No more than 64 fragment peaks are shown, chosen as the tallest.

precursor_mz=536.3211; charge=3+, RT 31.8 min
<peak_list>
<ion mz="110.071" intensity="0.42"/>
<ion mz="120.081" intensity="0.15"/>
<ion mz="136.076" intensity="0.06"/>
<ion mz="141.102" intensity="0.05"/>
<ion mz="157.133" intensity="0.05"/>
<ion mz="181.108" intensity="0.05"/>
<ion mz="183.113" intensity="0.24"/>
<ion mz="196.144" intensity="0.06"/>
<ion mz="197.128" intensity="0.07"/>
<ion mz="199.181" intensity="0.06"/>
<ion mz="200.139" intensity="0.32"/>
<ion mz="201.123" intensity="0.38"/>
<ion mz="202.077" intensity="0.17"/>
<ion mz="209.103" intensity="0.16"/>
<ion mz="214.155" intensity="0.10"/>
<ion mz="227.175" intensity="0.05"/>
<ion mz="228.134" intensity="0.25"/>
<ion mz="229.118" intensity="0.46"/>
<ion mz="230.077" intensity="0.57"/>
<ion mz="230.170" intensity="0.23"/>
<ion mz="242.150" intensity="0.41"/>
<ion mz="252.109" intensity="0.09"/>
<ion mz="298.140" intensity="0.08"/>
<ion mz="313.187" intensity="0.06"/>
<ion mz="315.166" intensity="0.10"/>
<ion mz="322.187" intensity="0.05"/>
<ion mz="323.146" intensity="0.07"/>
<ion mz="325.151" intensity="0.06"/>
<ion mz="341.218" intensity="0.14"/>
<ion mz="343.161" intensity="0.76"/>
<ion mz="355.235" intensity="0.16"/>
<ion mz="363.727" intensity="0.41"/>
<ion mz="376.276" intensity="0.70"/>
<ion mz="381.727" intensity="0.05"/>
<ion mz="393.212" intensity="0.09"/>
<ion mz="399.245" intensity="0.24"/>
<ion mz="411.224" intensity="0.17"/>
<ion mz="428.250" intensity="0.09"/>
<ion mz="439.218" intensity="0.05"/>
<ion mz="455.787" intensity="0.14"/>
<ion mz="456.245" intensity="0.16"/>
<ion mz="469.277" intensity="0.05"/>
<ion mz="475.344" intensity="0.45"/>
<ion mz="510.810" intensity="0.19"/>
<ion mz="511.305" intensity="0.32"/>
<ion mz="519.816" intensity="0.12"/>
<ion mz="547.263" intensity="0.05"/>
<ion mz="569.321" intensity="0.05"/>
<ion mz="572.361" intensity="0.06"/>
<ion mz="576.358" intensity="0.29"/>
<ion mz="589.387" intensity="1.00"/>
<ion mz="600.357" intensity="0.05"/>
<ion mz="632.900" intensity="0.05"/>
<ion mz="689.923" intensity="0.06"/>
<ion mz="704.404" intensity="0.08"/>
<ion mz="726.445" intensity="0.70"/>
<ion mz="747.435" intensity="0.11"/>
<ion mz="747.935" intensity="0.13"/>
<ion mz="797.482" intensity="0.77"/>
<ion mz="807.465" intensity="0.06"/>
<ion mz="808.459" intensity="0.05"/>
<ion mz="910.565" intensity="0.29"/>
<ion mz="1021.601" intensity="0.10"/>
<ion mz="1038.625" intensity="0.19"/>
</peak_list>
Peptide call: IDNLIQIAHNVK[TMT6plex] [99%]
Intensity explained: 87%
Backbone bonds with an ion: 11 of 11
Precursor neutral mass: 1605.941 Da
Residues whose order the peaks leave open: none
Interpreted peaks: 376.28 -> y1, 475.34 -> y2, 589.39 -> y3, 726.45 -> y4, 363.73 -> y4++, 797.48 -> y5, 399.25 -> y5++, 910.57 -> y6, 455.79 -> y6++, 1038.63 -> y7, 519.82 -> y7++, 576.36 -> y8++, 632.90 -> y9++, 689.92 -> y10++, 747.44 -> y11++, 229.12 -> b2, 343.16 -> b3, 456.25 -> b4, 572.36 -> y3-NH3, 1021.60 -> y7-NH3, 511.31 -> y7-NH3++, 325.15 -> b3-H2O, 439.22 -> b4-NH3, 201.12 -> a2, 315.17 -> a3, 428.25 -> a4, 181.11 -> int AH-CO, 199.18 -> int LI-CO, 200.14 -> int NL-CO, 209.10 -> int AH, 214.16 -> int IQ-CO, 227.18 -> int LI, 228.13 -> int NL, 230.08 -> int DN, 242.15 -> int IQ, 252.11 -> int HN, 313.19 -> int QIA, 322.19 -> int IAH, 323.15 -> int AHN, 341.22 -> int NLI, 355.24 -> int LIQ, 469.28 -> int NLIQ, 110.07 -> imm H, 230.17 -> whole tag, 747.94 -> y11++ isotope

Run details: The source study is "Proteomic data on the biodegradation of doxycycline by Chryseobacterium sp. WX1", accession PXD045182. In terms of species, the sample is from Chryseobacterium sp. P567. Sample details: strain: WX1; material: cells; time: 24 h; medium: doxycycline degradation medium. Digestion protease: trypsin. Instrument: Orbitrap Exploris 480 (fragmentation by HCD).